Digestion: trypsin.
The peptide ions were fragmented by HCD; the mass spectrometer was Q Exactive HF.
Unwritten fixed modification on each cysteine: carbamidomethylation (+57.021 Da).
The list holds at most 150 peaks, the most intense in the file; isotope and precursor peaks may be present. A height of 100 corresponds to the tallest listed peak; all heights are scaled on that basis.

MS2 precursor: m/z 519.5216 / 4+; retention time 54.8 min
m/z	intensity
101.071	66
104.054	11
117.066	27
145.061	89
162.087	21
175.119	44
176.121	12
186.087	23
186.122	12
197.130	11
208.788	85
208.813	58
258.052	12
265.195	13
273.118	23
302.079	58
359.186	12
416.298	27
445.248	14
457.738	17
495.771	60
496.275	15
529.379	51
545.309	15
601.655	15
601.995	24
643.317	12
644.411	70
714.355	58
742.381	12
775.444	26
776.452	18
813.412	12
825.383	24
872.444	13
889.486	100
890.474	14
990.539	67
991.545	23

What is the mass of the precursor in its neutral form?
Result 2074.057 Da; calc: (m/z − 1.00728) × 4.

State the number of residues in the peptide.
19 residues long.

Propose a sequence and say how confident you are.
SGQASRPTSNVTNMDILKR, secure, 99%

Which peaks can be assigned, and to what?
889.486: y7 | 145.061: b2 | 644.411: y5 | 990.539: y8 | 101.071: imm. Q | 495.771: y8^2 | 529.379: y4 | 175.119: y1 | 117.066: a2 | 416.298: y3 | 775.444: y6 | 601.995: y16^3+i | 273.118: b3 | 186.087: int. GQ | 991.545: y8+i | 776.452: y6+i | 601.655: y16^3 | 545.309: y9^2 | 496.275: y8^2+i | 445.248: y7^2 | 265.195: y4^2 | 176.121: y1+i | 104.054: imm. M

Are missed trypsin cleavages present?
1 altogether: after K18.

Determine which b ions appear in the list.
b2 and b3.

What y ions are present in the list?
y1, y3, y4, y5, y6, y7, y8, y9 and y16.